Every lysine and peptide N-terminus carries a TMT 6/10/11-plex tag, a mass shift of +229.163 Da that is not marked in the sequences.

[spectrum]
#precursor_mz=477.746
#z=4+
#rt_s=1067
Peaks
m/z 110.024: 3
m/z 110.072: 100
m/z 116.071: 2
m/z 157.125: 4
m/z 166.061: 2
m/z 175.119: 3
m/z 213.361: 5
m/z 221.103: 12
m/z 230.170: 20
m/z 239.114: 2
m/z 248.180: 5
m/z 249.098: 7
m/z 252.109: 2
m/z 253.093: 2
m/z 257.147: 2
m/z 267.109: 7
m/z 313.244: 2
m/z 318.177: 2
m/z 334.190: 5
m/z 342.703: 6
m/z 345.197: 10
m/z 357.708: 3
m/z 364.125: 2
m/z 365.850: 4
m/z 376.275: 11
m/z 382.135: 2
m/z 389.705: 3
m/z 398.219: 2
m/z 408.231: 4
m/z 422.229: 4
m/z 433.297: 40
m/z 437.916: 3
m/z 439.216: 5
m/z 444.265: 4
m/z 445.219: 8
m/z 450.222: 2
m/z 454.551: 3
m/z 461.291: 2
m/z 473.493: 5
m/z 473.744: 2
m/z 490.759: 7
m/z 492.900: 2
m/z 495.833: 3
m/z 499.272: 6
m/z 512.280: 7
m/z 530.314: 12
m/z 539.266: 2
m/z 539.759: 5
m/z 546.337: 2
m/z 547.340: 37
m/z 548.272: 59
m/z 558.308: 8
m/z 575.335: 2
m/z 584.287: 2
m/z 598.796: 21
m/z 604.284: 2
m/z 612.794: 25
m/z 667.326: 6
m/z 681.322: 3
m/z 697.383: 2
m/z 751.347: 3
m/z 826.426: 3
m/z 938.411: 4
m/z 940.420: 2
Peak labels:
376.275  y1 +K
433.297  y2 +G
547.340  y3 +N
342.703  y4^2 +H
345.197  b1 +D
444.265  b2 +V
558.308  b3 +N
357.708  b4^2 +R
422.229  b5^2 +E
490.759  b6^2 +H
548.272  b7^2 +D
365.850  b7^3
612.794  b8^2 +E
681.322  b9^2 +H
454.551  b9^3
334.190  y4-NH3^2
398.219  y5-H2O^2
667.326  y9-NH3^2
697.383  b4-NH3
826.426  b5-NH3
539.266  b7-H2O^2
539.759  b7-NH3^2
604.284  b8-NH3^2
530.314  a3
473.493  precursor-NH3^4
239.114  int EH-CO
249.098  int EH-H2O
252.109  int HN
253.093  int HD
267.109  int EH
364.125  int EHD-H2O
382.135  int EHD
110.072  immonium H
230.170  tag ion
473.744  precursor-NH3^4 M+1
Peptide matches:
1) DVNREHDEHNGK (0.99)
Mods: only the fixed ones | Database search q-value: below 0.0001 | Source protein: Protein phosphatase 1 regulatory subunit 3A (PPP1R3A, A0A5F5Q4B8) | Position in protein: 341-352 | Neutral mass: 1906.955 Da

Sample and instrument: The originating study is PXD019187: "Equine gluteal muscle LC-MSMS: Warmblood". Source species: Equus caballus. Conditions of this sample: strain: Warmblood; material: gluteus medius muscle; mixed groups: myofibrillar myopathy and control horses in one TMT10 set; extract: RIPA buffer protein extract, tryptic peptides. Protease used: trypsin. The measurements were made on Q Exactive HF.